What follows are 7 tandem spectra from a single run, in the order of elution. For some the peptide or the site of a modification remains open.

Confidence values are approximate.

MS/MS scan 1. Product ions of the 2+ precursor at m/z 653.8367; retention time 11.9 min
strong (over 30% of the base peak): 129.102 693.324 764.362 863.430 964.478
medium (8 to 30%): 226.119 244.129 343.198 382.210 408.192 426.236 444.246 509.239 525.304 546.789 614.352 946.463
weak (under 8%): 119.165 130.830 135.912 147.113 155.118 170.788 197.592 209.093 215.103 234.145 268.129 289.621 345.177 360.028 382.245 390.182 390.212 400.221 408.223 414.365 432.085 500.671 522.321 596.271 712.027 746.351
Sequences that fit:
#1 VDKTVAPSTC[+71.0371]SK (confidence 90%)
Peak annotations:
- 147.113: y1
- 234.145: y2
- 408.192: y3
- 509.239: y4
- 596.271: y5
- 693.324: y6
- 764.362: y7
- 863.430: y8
- 964.478: y9
- 546.789: y10^2
- 215.103: b2
- 343.198: b3
- 444.246: b4
- 614.352: b6
- 129.102: y1-H2O
- 390.182: y3-H2O
- 746.351: y7-H2O
- 946.463: y9-H2O
- 426.236: b4-H2O
- 525.304: b5-H2O
- 244.129: int(DK)
- 345.177: int(DKT)

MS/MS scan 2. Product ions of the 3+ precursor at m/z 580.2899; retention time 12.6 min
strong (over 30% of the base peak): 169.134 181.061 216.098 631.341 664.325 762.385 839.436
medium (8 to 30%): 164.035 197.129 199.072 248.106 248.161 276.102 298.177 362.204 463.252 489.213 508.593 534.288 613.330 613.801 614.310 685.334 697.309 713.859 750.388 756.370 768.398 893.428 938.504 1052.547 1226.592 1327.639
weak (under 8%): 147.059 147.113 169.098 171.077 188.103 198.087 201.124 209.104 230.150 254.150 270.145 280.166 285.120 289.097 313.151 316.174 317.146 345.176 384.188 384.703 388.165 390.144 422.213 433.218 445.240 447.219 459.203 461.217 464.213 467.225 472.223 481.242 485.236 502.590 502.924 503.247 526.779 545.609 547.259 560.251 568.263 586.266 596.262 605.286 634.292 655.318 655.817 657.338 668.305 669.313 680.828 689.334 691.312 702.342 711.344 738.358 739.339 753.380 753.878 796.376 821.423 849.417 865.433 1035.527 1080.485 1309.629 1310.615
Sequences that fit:
#1 SQPVTC[+71.0371]NVAHPATNTK (confidence 90%)
Peak annotations:
- 147.113: y1
- 248.161: y2
- 362.204: y3
- 463.252: y4
- 534.288: y5
- 631.341: y6
- 316.174: y6^2
- 768.398: y7
- 384.703: y7^2
- 839.436: y8
- 938.504: y9
- 1052.547: y10
- 526.779: y10^2
- 1226.592: y11
- 613.801: y11^2
- 1327.639: y12
- 664.325: y12^2
- 713.859: y13^2
- 762.385: y14^2
- 508.593: y14^3
- 216.098: b2
- 313.151: b3
- 689.334: b13^2
- 230.150: y2-H2O
- 345.176: y3-NH3
- 445.240: y4-H2O
- 613.330: y6-H2O
- 614.310: y6-NH3
- 750.388: y7-H2O
- 821.423: y8-H2O
- 1035.527: y10-NH3
- 605.286: y11-NH3^2
- 1309.629: y12-H2O
- 1310.615: y12-NH3
- 655.318: y12-H2O^2
- 655.817: y12-NH3^2
- 753.380: y14-H2O^2
- 753.878: y14-NH3^2
- 198.087: b2-H2O
- 199.072: b2-NH3
- 188.103: a2
- 169.098: int(PA)
- 169.134: int(PV-CO)
- 197.129: int(PV)
- 201.124: int(VT)
- 209.104: int(AH)
- 248.106: int(TC[+71.0371]-CO)
- 270.145: int(PAT)
- 276.102: int(TC[+71.0371])
- 280.166: int(PVT-H2O)
- 289.097: int(C[+71.0371]N)
- 298.177: int(PVT)
- 317.146: int(TNT)
- 384.188: int(PATN)
- 388.165: int(C[+71.0371]NV)
- 390.144: int(TC[+71.0371]N)
- 422.213: int(NVAH)
- 459.203: int(C[+71.0371]NVA)
- 472.223: int(PVTC[+71.0371])
- 485.236: int(PATNT)
- 489.213: int(VTC[+71.0371]N)
- 586.266: int(PVTC[+71.0371]N)
- 685.334: int(PVTC[+71.0371]NV)

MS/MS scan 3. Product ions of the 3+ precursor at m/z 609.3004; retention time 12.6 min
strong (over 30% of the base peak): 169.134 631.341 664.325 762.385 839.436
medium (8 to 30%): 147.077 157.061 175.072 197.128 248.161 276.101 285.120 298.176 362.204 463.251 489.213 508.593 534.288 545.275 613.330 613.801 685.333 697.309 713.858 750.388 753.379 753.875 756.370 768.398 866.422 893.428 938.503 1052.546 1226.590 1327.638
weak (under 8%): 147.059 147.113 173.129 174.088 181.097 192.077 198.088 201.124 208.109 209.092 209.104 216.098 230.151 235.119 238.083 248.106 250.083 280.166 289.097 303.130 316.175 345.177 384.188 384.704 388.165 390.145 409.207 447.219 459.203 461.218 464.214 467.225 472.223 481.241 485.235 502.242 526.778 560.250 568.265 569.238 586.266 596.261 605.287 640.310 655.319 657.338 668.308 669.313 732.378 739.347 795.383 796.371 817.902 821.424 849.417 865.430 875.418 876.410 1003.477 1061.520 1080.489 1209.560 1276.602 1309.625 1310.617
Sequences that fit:
#1 SSQPVTC[+71.0371]NVAHPATNTK (confidence 90%)
Peak annotations:
- 147.113: y1
- 248.161: y2
- 362.204: y3
- 463.251: y4
- 534.288: y5
- 631.341: y6
- 316.175: y6^2
- 768.398: y7
- 384.704: y7^2
- 839.436: y8
- 938.503: y9
- 1052.546: y10
- 526.778: y10^2
- 1226.590: y11
- 613.801: y11^2
- 1327.638: y12
- 664.325: y12^2
- 713.858: y13^2
- 762.385: y14^2
- 508.593: y14^3
- 175.072: b2
- 303.130: b3
- 230.151: y2-H2O
- 345.177: y3-NH3
- 613.330: y6-H2O
- 750.388: y7-H2O
- 821.424: y8-H2O
- 1209.560: y11-NH3
- 605.287: y11-NH3^2
- 1309.625: y12-H2O
- 1310.617: y12-NH3
- 655.319: y12-H2O^2
- 753.379: y14-H2O^2
- 753.875: y14-NH3^2
- 817.902: y15-NH3^2
- 157.061: b2-H2O
- 285.120: b3-H2O
- 481.241: b5-H2O
- 147.077: a2
- 169.134: int(PV-CO)
- 173.129: int(VT-CO)
- 197.128: int(PV)
- 198.088: int(SQ-H2O)
- 201.124: int(VT)
- 209.104: int(AH)
- 216.098: int(SQ)
- 235.119: int(HP)
- 248.106: int(TC[+71.0371]-CO)
- 276.101: int(TC[+71.0371])
- 280.166: int(PVT-H2O)
- 289.097: int(C[+71.0371]N)
- 298.176: int(PVT)
- 384.188: int(PATN)
- 388.165: int(C[+71.0371]NV)
- 390.145: int(TC[+71.0371]N)
- 459.203: int(C[+71.0371]NVA)
- 472.223: int(PVTC[+71.0371])
- 485.235: int(PATNT)
- 489.213: int(VTC[+71.0371]N)
- 586.266: int(PVTC[+71.0371]N)
- 685.333: int(PVTC[+71.0371]NV)

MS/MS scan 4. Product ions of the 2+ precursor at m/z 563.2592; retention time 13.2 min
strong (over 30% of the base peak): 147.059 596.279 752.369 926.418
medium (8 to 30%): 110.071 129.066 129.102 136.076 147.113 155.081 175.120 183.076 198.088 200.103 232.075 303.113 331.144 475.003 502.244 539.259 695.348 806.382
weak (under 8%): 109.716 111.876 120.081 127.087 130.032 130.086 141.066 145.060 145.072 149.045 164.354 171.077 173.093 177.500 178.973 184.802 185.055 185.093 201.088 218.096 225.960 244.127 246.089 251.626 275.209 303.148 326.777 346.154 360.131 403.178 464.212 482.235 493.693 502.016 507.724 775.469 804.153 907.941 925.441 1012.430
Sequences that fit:
#1 AGAC[+71.0371]GVGGYGSR (confidence 90%)
Protein's organism: Homo sapiens
Peak annotations:
- 175.120: y1
- 482.235: y4
- 539.259: y5
- 596.279: y6
- 695.348: y7
- 752.369: y8
- 926.418: y9
- 129.066: b2
- 200.103: b3
- 145.060: int(GS)
- 218.096: int(AC[+71.0371]-CO)
- 232.075: int(C[+71.0371]G)
- 246.089: int(AC[+71.0371])
- 303.113: int(GAC[+71.0371])
- 331.144: int(C[+71.0371]GV)
- 136.076: imm(Y)

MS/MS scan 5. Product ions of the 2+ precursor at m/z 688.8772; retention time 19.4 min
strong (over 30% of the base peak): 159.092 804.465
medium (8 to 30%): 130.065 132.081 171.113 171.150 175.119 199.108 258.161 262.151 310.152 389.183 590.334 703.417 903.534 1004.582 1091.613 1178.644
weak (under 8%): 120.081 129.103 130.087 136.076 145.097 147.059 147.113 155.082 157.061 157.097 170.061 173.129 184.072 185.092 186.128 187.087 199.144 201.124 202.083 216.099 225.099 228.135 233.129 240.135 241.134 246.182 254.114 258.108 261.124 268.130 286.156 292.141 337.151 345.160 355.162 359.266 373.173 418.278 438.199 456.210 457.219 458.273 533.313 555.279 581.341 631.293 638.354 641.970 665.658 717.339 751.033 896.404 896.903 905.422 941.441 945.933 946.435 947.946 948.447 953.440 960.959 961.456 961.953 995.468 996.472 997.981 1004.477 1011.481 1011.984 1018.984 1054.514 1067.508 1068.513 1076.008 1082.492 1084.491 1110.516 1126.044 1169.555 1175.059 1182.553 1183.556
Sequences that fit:
#1 TPSSTVTLGC[+71.0371]LVK (confidence 90%)
Peak annotations:
- 147.113: y1
- 246.182: y2
- 359.266: y3
- 533.313: y4
- 590.334: y5
- 703.417: y6
- 804.465: y7
- 903.534: y8
- 1004.582: y9
- 1091.613: y10
- 1178.644: y11
- 638.354: y12^2
- 199.108: b2
- 373.173: b4
- 129.103: y1-H2O
- 130.087: y1-NH3
- 268.130: b3-H2O
- 355.162: b4-H2O
- 456.210: b5-H2O
- 555.279: b6-H2O
- 171.113: a2
- 345.160: int(LGC[+71.0371])

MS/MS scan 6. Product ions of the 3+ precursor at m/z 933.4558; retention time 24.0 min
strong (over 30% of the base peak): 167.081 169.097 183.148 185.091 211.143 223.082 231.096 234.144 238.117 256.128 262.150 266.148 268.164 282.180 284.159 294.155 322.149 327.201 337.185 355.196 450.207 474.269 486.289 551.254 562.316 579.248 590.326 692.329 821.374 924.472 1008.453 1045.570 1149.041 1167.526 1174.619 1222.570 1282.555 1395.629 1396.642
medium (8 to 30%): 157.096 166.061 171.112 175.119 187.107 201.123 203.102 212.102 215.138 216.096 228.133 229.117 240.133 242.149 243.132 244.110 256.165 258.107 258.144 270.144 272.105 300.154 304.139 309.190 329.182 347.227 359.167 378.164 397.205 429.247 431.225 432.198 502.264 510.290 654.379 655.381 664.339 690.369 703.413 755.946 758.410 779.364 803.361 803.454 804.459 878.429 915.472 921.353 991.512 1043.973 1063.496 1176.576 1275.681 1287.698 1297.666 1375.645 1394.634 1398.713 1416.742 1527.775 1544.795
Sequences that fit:
#1 APSVFPLAPC(pam)C(pam)GDTPSSTVTLGC(pam)LVK plus a sodium ion in place of a proton (+21.982 Da), site not determined (confidence 40%)
Peak annotations:
- 590.326: y5
- 703.413: y6
- 804.459: y7
- 1275.681: y12
- 1008.453: y18^2
- 1043.973: y19^2
- 1149.041: y21^2
- 1222.570: y22^2
- 169.097: b2
- 256.128: b3
- 355.196: b4
- 502.264: b5
- 238.117: b3-H2O
- 337.185: b4-H2O
- 228.133: a3
- 327.201: a4
- 474.269: a5
- 266.148: int(PSV-H2O)
- 282.180: int(PLA)
- 284.159: int(PSV)
- 429.247: int(FPLA)
- 431.225: int(PSVF)

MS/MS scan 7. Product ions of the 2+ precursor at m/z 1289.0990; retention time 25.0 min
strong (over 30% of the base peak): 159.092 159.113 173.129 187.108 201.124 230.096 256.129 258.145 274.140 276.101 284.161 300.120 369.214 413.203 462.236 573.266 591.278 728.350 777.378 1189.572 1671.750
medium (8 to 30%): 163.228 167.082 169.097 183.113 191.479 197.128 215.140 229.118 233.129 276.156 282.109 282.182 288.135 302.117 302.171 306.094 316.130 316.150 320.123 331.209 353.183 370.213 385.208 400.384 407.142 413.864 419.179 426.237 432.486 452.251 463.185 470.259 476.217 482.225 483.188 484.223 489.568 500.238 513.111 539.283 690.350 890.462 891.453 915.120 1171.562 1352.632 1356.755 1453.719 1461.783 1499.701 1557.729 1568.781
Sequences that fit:
#1 SVSLTC[+71.0371]MIN[+0.9840]GFYPSDISVEWEK (confidence 90%)
Peak annotations:
- 276.156: y2
- 462.236: y3
- 591.278: y4
- 690.350: y5
- 777.378: y6
- 890.462: y7
- 1189.572: y10
- 1352.632: y11
- 1499.701: y12
- 1671.750: y14
- 187.108: b2
- 274.140: b3
- 258.145: y2-H2O
- 573.266: y4-H2O
- 1171.562: y10-H2O
- 169.097: b2-H2O
- 256.129: b3-H2O
- 369.214: b4-H2O
- 470.259: b5-H2O
- 159.113: a2
- 173.129: int(SL-CO)
- 183.113: int(SL-H2O)
- 197.128: int(LT-H2O)
- 201.124: int(SL)
- 215.140: int(LT)
- 229.118: int(IN[+0.9840])
- 276.101: int(TC[+71.0371])
- 282.109: int(PSD-H2O)
- 284.161: int(SLT-H2O)
- 288.135: int(EW-CO)
- 300.120: int(PSD)
- 302.171: int(SLT)
- 306.094: int(C[+71.0371]M)
- 316.130: int(EW)
- 316.150: int(SDI)
- 320.123: int(N[+0.9840]GF)
- 407.142: int(TC[+71.0371]M)
- 413.203: int(PSDI)
- 419.179: int(C[+71.0371]MI)
- 463.185: int(YPSD)
- 476.217: int(SLTC[+71.0371])
- 483.188: int(N[+0.9840]GFY)
- 500.238: int(PSDIS)
- 159.092: imm(W)

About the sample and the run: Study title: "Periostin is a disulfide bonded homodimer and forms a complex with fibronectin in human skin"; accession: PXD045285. The sample was prepared from Homo sapiens. The study characterises the protein periostin in human skin and in dermal and pulmonary fibroblasts in vitro. It asks whether periostin forms disulfide-bonded complexes. Gel bands from non-reduced gels were digested and analysed by LC-MS/MS, showing a periostin homodimer and a periostin–fibronectin complex. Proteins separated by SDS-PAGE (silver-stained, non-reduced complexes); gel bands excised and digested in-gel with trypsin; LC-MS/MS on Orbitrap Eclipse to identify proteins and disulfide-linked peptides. The sample: material: dermal fibroblasts; fraction: gel band 4; extract: silver-stained gel band, in-gel tryptic digest. The proteins underwent trypsin digestion. Instrument used: Orbitrap Eclipse. Fragmentation used: HCD.